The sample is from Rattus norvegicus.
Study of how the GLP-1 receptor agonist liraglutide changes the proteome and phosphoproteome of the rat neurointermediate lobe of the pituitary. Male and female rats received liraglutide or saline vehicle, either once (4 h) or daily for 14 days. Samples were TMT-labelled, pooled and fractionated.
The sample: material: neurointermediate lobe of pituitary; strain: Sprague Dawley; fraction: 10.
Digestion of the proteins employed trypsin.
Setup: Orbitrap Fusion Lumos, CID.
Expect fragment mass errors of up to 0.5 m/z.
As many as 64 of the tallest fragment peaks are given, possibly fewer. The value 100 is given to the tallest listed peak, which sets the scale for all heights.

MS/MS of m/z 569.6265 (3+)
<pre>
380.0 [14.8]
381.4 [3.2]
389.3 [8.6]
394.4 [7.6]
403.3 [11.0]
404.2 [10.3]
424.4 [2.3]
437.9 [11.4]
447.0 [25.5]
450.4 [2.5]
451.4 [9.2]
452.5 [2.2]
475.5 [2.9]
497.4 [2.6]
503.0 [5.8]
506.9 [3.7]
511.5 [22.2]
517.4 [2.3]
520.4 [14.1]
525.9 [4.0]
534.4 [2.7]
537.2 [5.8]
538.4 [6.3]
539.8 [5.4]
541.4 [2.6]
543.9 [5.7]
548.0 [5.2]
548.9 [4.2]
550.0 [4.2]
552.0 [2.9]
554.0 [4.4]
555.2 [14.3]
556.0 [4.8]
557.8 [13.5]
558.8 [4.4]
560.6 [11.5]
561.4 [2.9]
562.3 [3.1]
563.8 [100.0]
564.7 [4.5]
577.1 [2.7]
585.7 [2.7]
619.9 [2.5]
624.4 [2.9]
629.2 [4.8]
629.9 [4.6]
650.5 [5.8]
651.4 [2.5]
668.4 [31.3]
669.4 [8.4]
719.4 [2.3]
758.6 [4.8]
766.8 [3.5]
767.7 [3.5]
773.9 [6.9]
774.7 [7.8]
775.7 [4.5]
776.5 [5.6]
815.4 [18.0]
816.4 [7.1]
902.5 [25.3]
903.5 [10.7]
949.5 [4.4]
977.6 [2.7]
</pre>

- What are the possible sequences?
  (+304.21)-VYTHSFLC(+57.02)YGR [secure]

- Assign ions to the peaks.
    403.3 b4^2
  437.9 b5-H2O^2
  447.0 b5^2
  511.5 b6-H2O^2 or y8-H2O^2
  520.4 y8^2 or b6^2
  537.2 y4-H2O
  555.2 y4
  556.0 y4 M+1
  563.8 precursor-H2O^3
  668.4 b3 or y5
  815.4 y6
  816.4 y6 M+1
  902.5 y7
  903.5 y7 M+1

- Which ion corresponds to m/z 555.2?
  You are looking at y4 at m/z 555.2, which corresponds to the last 4 residues (CYGR), charge 1+.